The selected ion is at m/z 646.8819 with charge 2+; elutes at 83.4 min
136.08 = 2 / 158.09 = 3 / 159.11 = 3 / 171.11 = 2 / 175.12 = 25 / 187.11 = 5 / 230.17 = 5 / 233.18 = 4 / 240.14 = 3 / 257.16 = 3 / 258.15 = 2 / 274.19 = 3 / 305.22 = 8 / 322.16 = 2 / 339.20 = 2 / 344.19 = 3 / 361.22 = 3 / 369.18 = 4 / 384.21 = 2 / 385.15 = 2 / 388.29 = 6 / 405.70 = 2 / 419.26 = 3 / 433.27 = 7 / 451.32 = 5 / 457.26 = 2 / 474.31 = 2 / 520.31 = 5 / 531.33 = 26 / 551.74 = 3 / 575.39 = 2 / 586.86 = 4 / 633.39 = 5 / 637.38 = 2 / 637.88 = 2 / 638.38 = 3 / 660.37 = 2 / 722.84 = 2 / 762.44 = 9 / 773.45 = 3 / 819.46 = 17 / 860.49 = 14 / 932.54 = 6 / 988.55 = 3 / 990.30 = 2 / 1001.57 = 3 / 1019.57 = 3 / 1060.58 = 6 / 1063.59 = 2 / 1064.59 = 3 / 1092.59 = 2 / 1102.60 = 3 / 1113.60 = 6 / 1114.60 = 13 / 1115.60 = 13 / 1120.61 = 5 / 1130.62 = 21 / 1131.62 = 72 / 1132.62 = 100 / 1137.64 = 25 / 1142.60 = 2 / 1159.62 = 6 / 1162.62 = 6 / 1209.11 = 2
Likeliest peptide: (tmtpro)-QSLEGLSVR - firm
PTMs: a TMTpro tag on the N-terminus; Precursor error: +5.6 ppm; Matched intensity: 31%; Bond coverage: 8 of 8; From protein: Putative lipid scramblase CLPTM1 (Clptm1, Q8VBZ3); Position in protein: 386-394
Peak labels: 175.12 (y1) | 274.19 (y2) | 361.22 (y3) | 474.31 (y4) | 531.33 (y5) | 660.37 (y6) | 773.45 (y7) | 860.49 (y8) | 433.27 (b1) | 520.31 (b2) | 633.39 (b3) | 762.44 (b4) | 819.46 (b5) | 932.54 (b6) | 1019.57 (b7) | 158.09 (y1-NH3) | 257.16 (y2-NH3) | 344.19 (y3-NH3) | 1001.57 (b7-H2O) | 637.88 (parent-H2O++) | 240.14 (internal GLS-H2O) | 258.15 (internal GLS) | 305.22 (intact tag) | 638.38 (parent-H2O++ isotope)

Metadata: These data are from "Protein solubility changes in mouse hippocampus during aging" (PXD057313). Sample organism: Mus musculus. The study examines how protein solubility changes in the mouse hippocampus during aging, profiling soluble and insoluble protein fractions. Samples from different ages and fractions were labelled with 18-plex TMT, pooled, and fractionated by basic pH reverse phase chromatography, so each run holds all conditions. Sample details: run type: fraction series; material: hippocampus; fraction: 40. Digestion: trypsin. Data were collected with HCD fragmentation on Orbitrap Exploris 480.